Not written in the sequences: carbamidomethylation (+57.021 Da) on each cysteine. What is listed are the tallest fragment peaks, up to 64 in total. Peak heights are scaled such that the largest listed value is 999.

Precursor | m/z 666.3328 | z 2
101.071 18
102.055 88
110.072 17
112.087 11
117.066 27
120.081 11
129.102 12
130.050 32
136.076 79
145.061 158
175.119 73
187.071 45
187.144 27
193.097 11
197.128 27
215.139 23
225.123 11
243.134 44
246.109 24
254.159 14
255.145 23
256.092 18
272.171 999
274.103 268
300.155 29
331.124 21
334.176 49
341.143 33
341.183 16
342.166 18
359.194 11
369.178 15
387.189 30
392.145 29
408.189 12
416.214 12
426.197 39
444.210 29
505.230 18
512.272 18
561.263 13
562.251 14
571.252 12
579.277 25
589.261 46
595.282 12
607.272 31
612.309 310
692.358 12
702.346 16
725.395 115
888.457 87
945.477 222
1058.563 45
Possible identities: {"SGELGYLPQDPR": "99%"}
PTMs: none
Share of listed intensity explained: 84%
Cleavages seen: 8 of 11
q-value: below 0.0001
Neutral mass: 1330.651 Da
Peaks accounted for:
272.17  y2
612.31  y5
274.10  b3
145.06  b2
725.40  y6
102.06  imm. E
888.46  y7
136.08  imm. Y
175.12  y1
334.18  int. LGY
589.26  b6-18
187.07  int. GE
1058.56  y9
243.13  int. EL
426.20  b5-18
341.14  int. PQD
607.27  b6
387.19  b4
444.21  b5
300.16  int. GEL
117.07  a2
579.28  a6
246.11  a3
255.15  y2-17
215.14  int. EL-28
256.09  b3-18
101.07  imm. Q
702.35  b7-18
369.18  b4-18
254.16  y2-18
416.21  a5
595.28  y5-17
225.12  int. EL-18
112.09  imm. R-17
359.19  a4

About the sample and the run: Origin (species): Microbacterium sp. The sample: strain: HG3. Cleaved with trypsin. Acquired on Q Exactive HF.